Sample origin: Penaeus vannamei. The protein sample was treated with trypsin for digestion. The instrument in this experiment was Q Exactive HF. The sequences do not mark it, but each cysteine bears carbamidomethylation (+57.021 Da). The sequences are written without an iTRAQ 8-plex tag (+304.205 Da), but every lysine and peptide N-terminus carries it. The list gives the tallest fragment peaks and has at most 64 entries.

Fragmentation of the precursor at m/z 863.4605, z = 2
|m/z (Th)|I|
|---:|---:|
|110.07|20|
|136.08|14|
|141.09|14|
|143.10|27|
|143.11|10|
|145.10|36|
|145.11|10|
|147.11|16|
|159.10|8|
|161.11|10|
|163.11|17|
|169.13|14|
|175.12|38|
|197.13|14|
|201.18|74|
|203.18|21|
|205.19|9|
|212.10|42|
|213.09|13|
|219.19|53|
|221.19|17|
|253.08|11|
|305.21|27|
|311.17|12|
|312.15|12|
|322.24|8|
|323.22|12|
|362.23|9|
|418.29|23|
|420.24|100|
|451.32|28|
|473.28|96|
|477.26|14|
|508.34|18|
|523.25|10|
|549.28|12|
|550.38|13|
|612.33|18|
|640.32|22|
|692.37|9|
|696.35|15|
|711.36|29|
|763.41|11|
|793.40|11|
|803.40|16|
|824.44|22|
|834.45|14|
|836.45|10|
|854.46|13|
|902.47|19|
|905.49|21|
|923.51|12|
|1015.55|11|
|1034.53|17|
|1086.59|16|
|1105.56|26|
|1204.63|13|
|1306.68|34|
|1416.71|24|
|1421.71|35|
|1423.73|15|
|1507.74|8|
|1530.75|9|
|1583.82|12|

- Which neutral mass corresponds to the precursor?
  Taking the proton mass 1.00728 off the m/z and then multiplying by 2 gives 1724.906 Da.

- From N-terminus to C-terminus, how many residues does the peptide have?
  Number of residues: 14.

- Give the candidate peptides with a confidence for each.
  DGYAIVSQDGAGIR
Estimated probability: 99%

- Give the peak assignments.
  Y immonium 136.08, y1+ 175.12, b1+ 420.24, y5+ 473.28, b2+ 477.26, a3+ 612.33, b3+ 640.32, b4+ 711.36, y8+ 803.40, b5+ 824.44, parent-H2O++ 854.46, y9+ 902.47, b6+ 923.51, y10+ 1015.55, y11+ 1086.59, y13+ 1306.68